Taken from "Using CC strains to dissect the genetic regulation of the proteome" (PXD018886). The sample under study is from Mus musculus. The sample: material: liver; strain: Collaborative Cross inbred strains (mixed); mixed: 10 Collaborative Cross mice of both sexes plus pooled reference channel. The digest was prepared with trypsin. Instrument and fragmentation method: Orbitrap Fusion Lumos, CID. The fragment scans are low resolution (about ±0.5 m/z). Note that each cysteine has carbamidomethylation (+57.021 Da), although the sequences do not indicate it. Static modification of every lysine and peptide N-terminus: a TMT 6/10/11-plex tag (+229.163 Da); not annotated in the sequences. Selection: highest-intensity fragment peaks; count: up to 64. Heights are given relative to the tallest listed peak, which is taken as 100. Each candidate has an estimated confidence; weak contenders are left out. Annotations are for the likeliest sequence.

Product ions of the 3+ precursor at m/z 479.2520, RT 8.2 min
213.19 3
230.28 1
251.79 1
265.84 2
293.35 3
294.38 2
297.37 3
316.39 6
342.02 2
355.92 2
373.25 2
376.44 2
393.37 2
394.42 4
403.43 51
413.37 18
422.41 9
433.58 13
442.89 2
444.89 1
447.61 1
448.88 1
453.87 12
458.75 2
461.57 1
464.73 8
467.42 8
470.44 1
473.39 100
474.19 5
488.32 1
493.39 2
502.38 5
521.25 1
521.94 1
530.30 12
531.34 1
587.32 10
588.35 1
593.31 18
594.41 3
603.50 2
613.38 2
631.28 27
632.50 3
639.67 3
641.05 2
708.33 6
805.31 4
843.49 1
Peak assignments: y3+ +CGK (593.31) | y3++ (297.37) | y4+ +D (708.33) | y5+ +P (805.31) | y5++ (403.43) | y6++ +T (453.87) | b2+ +YH (530.30) | b2++ (265.84) | b3+ +T (631.28) | b3++ (316.39) | b5++ +PD (422.41) | b5-H2O++ (413.37) | b6-H2O++ (493.39) | p-H2O+++ (473.39) | b2+ isotope (531.34) | y3+ isotope (594.41)
Peptide call: YHTPDCGK
Chance of being right: 99%
Formula: C57[13C]8H100N14[15N]2O18S; Calculated monoisotopic mass: 1434.7331 Da; Mass error: +0.7 ppm; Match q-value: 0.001; Protein: Betaine--homocysteine S-methyltransferase 1 (Bhmt, O35490); Residues: 251-258; Organism: Mus musculus; Stretches of unproven order: Y1-H2, C6-K8